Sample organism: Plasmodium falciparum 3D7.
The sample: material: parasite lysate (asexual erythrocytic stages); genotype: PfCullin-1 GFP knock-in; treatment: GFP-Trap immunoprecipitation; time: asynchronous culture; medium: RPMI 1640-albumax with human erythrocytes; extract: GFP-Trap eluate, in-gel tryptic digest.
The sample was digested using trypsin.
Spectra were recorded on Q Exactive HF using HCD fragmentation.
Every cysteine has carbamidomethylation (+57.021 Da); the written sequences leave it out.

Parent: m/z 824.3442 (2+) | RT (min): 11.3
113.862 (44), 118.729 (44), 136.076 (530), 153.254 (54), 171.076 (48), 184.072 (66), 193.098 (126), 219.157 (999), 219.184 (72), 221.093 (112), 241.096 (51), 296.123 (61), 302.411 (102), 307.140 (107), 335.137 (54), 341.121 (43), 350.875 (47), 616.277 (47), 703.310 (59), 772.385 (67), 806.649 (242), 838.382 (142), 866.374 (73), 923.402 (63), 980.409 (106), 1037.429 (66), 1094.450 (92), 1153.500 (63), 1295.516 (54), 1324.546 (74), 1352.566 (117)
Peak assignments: 296.123: y3 | 616.277: b8 | 703.310: b9 | 866.374: b10 | 923.402: b11 | 980.409: b12 | 1037.429: b13 | 1094.450: b14 | 1295.516: b17 | 1352.566: b18 | 838.382: a10 | 136.076: immonium Y
Sequence: GSRGGSGGSYGGGGSGGGYGG
Match confidence: fairly high
Modifications: none
Chemical formula: C64H94N24O28
Error: +4.2 ppm
Taxon: Homo sapiens
Neutral mass: 1646.674 Da
Stretches of unproven order: G1-G8, S15-G17, Y19-G21